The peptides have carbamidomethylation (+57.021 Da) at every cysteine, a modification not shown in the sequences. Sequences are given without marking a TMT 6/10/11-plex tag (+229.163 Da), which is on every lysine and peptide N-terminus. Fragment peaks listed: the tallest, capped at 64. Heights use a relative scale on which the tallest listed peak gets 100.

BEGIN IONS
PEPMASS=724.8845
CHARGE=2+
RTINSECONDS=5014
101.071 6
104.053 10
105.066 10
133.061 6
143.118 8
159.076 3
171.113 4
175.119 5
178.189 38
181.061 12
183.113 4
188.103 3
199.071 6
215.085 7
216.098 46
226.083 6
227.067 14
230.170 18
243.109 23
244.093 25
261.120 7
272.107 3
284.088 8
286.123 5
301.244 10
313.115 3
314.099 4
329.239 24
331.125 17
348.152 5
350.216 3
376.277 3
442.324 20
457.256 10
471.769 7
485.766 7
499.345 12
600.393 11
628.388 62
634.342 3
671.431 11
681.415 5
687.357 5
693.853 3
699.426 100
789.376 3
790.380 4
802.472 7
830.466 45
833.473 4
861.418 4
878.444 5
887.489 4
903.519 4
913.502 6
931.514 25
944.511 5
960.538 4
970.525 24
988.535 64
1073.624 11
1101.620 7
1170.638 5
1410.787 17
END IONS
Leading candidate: VLGEAMTGISQN (prob. 99%)
Mods: only the fixed ones | Theoretical neutral mass: 1447.7544 Da | Error: +0.1 ppm | Intensity explained: 75% | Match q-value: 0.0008 | Protein: Talin-1 (TLN1, Q9Y490) | Protein's organism: Homo sapiens | Specificity: one end was not made by the enzyme
Identified fragments: immonium Q at 101.071, immonium M at 104.053, y1 at 133.061, internal-LG-CO at 143.118, internal-TG at 159.076, internal-LG at 171.113, internal-SQ-CO at 188.103, internal-SQ at 216.098, cleaved tag at 230.170, y2-H2O at 243.109, y2-NH3 at 244.093, y2 at 261.120, a1 at 301.244, b1 at 329.239, y3-NH3 at 331.125, y3 at 348.152, b2 at 442.324, b3 at 499.345, a4 at 600.393, b4 at 628.388, a5 at 671.431, b5-H2O at 681.415, b5 at 699.426, a6 at 802.472, b6 at 830.466, a7 at 903.519, b7-H2O at 913.502, b7 at 931.514, a8 at 960.538, b8-H2O at 970.525, b8 at 988.535, a9 at 1073.624, b9 at 1101.620, b10-H2O at 1170.638

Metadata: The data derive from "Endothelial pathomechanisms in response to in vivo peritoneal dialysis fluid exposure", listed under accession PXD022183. Sample from Homo sapiens. Proteolysis was carried out with trypsin. Precursors were fragmented using HCD; instrument: Q Exactive.